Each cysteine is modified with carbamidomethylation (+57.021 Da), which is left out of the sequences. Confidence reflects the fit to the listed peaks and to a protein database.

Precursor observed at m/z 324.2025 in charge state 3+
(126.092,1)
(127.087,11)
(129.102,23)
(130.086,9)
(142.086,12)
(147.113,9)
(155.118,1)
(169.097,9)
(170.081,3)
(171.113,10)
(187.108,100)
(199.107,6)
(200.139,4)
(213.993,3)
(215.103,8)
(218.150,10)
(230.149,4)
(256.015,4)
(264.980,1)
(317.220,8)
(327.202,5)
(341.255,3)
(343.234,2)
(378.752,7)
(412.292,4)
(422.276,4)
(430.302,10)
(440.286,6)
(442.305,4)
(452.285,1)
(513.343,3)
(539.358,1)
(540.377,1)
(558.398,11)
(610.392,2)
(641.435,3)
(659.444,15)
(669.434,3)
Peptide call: DVPTKLVAK
Reliability: 0.99
Chemical formula: C44H79N11O13
Calculated mass: 969.5859 Da
Precursor mass error: -0.2 ppm
Explained intensity: 82%
Cleavages seen: 7 of 8
Order taken from the database: D1-V2
Peak annotations:
ion	m/z
y1	147.11
y2	218.15
y3	317.22
y4	430.30
y5	558.40
y6	659.44
y7++	378.75
b2	215.10
y1-H2O	129.10
y1-NH3	130.09
y2-H2O	200.14
y4-H2O	412.29
y6-H2O	641.44
a2	187.11
int(VA)	171.11
int(PT)	199.11
int(TK)	230.15
int(PTK)	327.20
int(KLV)	341.26
int(TKL)	343.23
int(PTKL)	440.29
int(TKLV)	442.31
int(PTKLV)	539.36
int(PTKLVA)	610.39

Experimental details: Species sampled: Homo sapiens. Proteolysis: trypsin. Fragmentation type: HCD.